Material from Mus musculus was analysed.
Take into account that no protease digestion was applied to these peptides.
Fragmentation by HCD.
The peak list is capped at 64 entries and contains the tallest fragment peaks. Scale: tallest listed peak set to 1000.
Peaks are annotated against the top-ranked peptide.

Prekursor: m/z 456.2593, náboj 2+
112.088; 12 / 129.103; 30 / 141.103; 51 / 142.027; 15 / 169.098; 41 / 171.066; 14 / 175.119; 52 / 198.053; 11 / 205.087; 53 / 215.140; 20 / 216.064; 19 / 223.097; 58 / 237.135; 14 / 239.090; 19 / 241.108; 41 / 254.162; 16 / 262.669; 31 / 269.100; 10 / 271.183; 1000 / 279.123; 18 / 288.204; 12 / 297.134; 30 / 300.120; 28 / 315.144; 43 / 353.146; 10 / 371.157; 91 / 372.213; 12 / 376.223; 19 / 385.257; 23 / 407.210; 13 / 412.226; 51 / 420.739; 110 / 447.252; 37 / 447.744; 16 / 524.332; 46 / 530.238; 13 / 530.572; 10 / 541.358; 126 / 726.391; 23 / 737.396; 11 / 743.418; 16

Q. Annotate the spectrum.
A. y(1) +R = 175.119 | y(2) +L = 288.204 | y(4) +PR = 541.358 | y(4) 2+ = 271.183 | y(6) +SD = 743.418 | y(6) 2+ = 372.213 | y(7) 2+ +P = 420.739 | b(2) +AP = 169.098 | b(4) +SD = 371.157 | b(7) +PRL = 737.396 | y(4)-NH3 = 524.332 | y(4)-NH3 2+ = 262.669 | y(6)-NH3 = 726.391 | y(7)-NH3 2+ = 412.226 | b(4)-H2O = 353.146 | a(2) = 141.103 | precursor-H2O 2+ = 447.252 | precursor-NH3 2+ = 447.744 | PR internal = 254.162 | PSD internal = 300.120 | R-NH3 immonium = 112.088

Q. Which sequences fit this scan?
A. {"APSDPRLR": "99%"}

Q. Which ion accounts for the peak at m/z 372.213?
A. The annotation at m/z 372.213 is y(6) 2+, which stands for the last 6 residues (SDPRLR), charge 2+.

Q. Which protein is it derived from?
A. Somatostatin (Sst, P60041), residues 25 to 32.

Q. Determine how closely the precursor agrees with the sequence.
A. The deviation from the calculated m/z of 456.2565 is +6.1 ppm.

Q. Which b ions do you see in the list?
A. b2, b4 and b7.